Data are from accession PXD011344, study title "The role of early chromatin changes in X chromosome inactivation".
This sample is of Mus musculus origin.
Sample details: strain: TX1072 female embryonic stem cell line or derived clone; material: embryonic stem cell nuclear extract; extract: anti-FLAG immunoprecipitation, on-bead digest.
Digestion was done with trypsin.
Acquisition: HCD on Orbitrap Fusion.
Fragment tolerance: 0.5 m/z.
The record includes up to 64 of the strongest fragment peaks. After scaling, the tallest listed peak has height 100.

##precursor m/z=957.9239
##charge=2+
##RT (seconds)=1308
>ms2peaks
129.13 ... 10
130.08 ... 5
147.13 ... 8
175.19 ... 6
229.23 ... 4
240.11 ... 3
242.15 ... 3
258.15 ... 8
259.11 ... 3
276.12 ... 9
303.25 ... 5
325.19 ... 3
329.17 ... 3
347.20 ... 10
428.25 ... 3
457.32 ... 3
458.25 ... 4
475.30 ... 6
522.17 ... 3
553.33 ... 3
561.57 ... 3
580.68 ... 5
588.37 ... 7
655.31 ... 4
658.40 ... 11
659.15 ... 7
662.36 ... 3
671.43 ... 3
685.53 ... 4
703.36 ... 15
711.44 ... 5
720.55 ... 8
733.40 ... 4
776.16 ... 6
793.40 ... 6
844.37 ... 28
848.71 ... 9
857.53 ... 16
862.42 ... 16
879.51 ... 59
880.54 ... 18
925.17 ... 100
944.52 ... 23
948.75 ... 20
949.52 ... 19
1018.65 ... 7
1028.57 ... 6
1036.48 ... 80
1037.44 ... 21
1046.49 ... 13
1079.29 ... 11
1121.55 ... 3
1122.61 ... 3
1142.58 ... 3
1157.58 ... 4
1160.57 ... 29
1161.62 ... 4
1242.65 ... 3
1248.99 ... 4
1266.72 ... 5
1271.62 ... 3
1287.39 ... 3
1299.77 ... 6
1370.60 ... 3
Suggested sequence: VEEEEERC(diox)QYLQAEK (80%)
Peak labels:
y1: 147.13
y2: 276.12
y3: 347.20
y4: 475.30
y7: 879.51
y10: 1299.77
b2: 229.23
b8: 1036.48
y1-H2O: 129.13
y2-H2O: 258.15
y3-H2O: 329.17
y4-H2O: 457.32
y4-NH3: 458.25
y6-H2O: 733.40
y7-NH3: 862.42
p-H2O(2+): 948.75
y7 iso1: 880.54
b8 iso1: 1037.44